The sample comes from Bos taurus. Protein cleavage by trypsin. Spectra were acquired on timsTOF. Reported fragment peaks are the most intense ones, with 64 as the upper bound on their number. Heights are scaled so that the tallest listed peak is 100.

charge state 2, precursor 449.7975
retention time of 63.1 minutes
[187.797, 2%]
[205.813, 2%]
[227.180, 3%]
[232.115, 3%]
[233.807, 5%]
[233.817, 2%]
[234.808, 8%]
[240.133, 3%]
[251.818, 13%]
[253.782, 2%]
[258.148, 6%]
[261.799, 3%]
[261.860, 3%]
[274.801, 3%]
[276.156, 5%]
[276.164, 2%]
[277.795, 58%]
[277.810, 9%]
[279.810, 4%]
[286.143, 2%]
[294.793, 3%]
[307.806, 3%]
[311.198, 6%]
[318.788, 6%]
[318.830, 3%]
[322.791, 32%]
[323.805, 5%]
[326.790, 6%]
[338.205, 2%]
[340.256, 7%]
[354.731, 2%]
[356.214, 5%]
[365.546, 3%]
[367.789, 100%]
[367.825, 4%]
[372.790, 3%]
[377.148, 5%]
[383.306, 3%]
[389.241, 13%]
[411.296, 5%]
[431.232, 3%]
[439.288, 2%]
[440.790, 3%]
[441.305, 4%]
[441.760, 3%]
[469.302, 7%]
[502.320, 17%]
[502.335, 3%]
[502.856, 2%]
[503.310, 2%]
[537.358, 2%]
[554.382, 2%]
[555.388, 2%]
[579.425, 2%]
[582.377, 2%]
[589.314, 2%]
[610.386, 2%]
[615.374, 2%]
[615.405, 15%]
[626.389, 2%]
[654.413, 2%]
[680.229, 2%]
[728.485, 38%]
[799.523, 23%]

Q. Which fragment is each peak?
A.
276.156	y2 +EK
389.241	y3 +L
502.320	y4 +L
615.405	y5 +L
728.485	y6 +L
799.523	y7 +A
258.148	y2-H2O
440.790	p-H2O++
338.205	int. LLE-H2O
340.256	int. LLL
356.214	int. LLE
411.296	int. ALLL
469.302	int. LLLE

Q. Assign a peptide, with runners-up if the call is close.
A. VALLLLEK
Match probability: 99%

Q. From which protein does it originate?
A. Mitochondrial inner membrane m-AAA protease component AFG3L2 (AFG3L2, Q2KJI7), residues 727 to 734; number of other genes with the same peptide: 1.